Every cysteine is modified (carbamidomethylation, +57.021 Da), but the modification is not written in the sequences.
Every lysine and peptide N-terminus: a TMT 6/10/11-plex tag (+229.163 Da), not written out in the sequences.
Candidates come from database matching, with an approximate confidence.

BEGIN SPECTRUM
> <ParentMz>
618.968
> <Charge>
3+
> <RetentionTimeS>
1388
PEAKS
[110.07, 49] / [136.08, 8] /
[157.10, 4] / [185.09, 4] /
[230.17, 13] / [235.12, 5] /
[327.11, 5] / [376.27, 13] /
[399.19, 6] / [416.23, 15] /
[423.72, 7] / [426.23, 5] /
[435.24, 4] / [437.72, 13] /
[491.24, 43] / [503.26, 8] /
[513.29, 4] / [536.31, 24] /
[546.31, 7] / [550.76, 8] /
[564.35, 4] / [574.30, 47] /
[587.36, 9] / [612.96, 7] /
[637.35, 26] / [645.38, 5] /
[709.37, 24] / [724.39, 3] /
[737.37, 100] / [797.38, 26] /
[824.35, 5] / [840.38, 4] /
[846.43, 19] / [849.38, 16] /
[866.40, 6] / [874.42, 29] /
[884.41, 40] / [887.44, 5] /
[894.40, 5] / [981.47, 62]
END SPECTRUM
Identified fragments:
immonium H: 110.07
immonium Y: 136.08
internal PS-CO: 157.10
internal PS: 185.09
tag ion: 230.17
internal HP: 235.12
y_1: 376.27
y_4++: 399.19
b_2: 416.23
b_6++: 437.72
y_6++: 491.24
b_3: 503.26
y_2: 536.31
a_4: 546.31
y_7-H2O++: 550.76
b_4: 574.30
precursor-H2O+++: 612.96
y_3: 637.35
a_5: 709.37
b_5: 737.37
y_4: 797.38
a_6: 846.43
y_5-H2O: 866.40
b_6: 874.42
y_5: 884.41
y_6: 981.47
Best candidate: ADSAYHPSCTCK
Probability: 99%
Modified residues: only the fixed ones | Elemental formula: C72[13C]8H125N19[15N]2O25S2 | Bond coverage: 10 of 11 | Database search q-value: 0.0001 | Measured neutral mass: 1853.882 Da

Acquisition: In terms of species, the sample is from Felis catus. The sample: material: kidney cortex. Digestion of the proteins employed trypsin. Measurements were performed with Orbitrap Fusion Lumos as the instrument.